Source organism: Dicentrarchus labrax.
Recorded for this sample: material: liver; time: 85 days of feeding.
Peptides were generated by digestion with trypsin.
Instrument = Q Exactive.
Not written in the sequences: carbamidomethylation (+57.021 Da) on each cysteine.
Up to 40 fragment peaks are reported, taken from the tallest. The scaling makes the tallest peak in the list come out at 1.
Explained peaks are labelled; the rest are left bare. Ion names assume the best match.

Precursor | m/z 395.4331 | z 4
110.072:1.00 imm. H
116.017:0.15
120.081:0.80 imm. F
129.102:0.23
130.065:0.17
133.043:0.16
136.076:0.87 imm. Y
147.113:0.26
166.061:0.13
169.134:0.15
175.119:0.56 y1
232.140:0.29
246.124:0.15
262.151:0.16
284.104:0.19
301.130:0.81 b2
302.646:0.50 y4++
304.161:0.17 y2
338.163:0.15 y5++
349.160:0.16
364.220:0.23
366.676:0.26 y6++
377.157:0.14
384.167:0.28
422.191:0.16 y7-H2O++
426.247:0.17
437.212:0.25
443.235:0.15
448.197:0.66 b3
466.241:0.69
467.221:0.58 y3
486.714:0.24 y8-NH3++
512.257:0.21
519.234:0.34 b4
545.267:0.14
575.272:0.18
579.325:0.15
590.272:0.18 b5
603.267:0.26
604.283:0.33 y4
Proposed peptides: {"YHFAAQEGAHYER": 0.99}
Modifications: none; Monoisotopic mass: 1577.7011 Da; Cleavages seen: 10 of 12; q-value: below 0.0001; Protein: CWF19-like protein 1 (cwf19l1, A0A8C4HAU5); Neutral mass: 1577.703 Da